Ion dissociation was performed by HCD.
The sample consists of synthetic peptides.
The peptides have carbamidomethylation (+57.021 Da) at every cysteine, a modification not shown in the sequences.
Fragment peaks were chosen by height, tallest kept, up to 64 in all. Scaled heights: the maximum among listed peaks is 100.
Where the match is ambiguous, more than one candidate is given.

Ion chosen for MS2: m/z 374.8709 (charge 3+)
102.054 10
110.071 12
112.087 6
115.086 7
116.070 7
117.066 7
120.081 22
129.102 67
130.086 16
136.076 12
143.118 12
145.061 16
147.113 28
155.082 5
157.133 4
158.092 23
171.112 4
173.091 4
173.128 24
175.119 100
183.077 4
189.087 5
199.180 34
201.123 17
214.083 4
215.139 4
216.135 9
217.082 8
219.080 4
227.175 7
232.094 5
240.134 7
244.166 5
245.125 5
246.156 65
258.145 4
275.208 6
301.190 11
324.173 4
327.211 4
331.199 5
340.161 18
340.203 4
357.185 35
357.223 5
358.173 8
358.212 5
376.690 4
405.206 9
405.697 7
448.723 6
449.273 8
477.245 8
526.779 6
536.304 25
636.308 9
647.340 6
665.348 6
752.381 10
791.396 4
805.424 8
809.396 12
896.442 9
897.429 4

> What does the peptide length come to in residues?
It has 11 residues.

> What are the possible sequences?
LLSGSESSSKK, probability 99%

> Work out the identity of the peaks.
- imm(E), 102.054
- y1-H2O+, 129.102
- y1-NH3+, 130.086
- y1+, 147.113
- a2+, 199.180
- int. SGS-H2O, 214.083
- y4-H2O++, 216.135
- b2+, 227.175
- int. SGS, 232.094
- int. LSG-H2O, 240.134
- int. LSG, 258.145
- y2+, 275.208
- y6-H2O++, 324.173
- y7++, 376.690
- y8++, 405.206
- y9++, 448.723
- y4+, 449.273
- y5+, 536.304
- y6-H2O+, 647.340
- y6+, 665.348
- y7+, 752.381
- y8-H2O+, 791.396
- y8+, 809.396
- y9+, 896.442

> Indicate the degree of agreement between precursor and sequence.
theoretical_mz=374.8715; error=-1.7 ppm.

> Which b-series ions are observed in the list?
b2.

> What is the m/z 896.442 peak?
The ion y9+ accounts for m/z 896.442: the last 9 residues (SGSESSSKK), charge 1+.

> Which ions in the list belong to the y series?
y1, y2, y4, y5, y6, y7, y8 and y9.